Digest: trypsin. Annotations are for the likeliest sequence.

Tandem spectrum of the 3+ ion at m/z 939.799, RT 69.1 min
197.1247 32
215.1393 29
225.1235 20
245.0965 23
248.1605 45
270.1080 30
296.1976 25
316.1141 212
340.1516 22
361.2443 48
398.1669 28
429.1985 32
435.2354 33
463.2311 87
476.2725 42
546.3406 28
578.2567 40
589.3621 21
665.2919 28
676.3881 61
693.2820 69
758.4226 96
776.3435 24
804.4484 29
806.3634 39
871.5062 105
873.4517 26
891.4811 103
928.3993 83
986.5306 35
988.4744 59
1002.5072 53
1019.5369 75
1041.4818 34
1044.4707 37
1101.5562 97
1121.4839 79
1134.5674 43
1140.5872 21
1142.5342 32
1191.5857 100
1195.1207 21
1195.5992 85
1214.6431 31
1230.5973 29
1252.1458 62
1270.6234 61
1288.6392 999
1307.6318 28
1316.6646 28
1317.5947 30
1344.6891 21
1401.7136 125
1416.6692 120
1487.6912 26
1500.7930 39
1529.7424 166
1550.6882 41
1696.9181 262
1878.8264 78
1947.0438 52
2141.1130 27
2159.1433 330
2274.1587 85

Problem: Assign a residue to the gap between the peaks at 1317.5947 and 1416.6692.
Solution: Here the gap is 99.0745, a match for valine (V) with its residue mass of 99.0684.

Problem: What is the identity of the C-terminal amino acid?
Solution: Residue: lysine (K).

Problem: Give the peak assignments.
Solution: 248.1605 -> y2 +TK; 361.2443 -> y3 +L; 476.2725 -> y4 +D; 589.3621 -> y5 +L; 676.3881 -> y6 +S; 804.4484 -> y7 +Q; 891.4811 -> y8 +S; 1019.5369 -> y9 +Q; 1134.5674 -> y10 +D; 1191.5857 -> y11 +G; 1288.6392 -> y12 +P; 1401.7136 -> y13 +L; 1500.7930 -> y14 +V; 1696.9181 -> y16 +PV; 1947.0438 -> y18 +LH; 2159.1433 -> y20 +PD; 2274.1587 -> y21 +D; 316.1141 -> b3 +GEE; 429.1985 -> b4 +L; 1121.4839 -> b10; 1317.5947 -> b12 +PV; 1416.6692 -> b13 +V; 1529.7424 -> b14 +L; 1002.5072 -> y9-17; 1270.6234 -> y12-18; 2141.1130 -> y20-18; 215.1393 -> internal-LT; 270.1080 -> internal-PGD; 296.1976 -> internal-PVV; 398.1669 -> internal-PGDQ; 463.2311 -> internal-PDLH

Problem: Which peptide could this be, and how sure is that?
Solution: GEELDDPDLHPVVLPGDQSQSLDLTK (confidence 0.99)

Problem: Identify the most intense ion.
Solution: The m/z 1288.6392 peak is y12, meaning the last 12 residues (PGDQSQSLDLTK), charge 1+.